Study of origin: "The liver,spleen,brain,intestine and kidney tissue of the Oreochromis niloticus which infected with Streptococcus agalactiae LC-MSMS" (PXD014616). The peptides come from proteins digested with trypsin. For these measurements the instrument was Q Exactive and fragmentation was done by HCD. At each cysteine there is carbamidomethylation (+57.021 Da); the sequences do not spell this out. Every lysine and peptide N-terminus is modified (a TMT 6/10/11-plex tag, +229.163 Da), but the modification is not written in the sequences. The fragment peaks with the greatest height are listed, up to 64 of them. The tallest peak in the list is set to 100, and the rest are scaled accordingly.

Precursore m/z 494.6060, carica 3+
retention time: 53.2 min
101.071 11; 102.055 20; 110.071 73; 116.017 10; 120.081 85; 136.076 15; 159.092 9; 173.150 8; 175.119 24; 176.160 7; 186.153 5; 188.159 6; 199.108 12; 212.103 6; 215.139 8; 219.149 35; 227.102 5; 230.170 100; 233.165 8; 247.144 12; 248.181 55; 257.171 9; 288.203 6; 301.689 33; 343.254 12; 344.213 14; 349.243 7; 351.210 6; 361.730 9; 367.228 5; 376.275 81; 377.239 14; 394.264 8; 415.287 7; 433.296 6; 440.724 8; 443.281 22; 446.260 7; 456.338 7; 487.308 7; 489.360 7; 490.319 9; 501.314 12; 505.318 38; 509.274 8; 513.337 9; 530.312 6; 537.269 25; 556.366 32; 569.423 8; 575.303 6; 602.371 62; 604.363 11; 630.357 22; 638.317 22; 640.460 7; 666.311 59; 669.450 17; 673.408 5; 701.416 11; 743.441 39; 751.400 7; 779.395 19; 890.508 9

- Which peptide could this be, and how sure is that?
  FCELTPEK
Confidence in the match: 0.99
Not ruled out: -

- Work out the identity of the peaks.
  376.275 y1; 505.318 y2; 602.371 y3; 301.689 y3(2+); 377.239 b1; 537.269 b2; 666.311 b3; 779.395 b4; 487.308 y2-18; 349.243 a1; 509.274 a2; 638.317 a3; 751.400 a4; 102.055 Imm-E; 120.081 Imm-F; 230.170 intact tag

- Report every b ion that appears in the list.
  b1, b2, b3 and b4.

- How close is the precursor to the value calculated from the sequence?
  The calculated value is m/z 494.6073, and the resulting error is -2.7 ppm.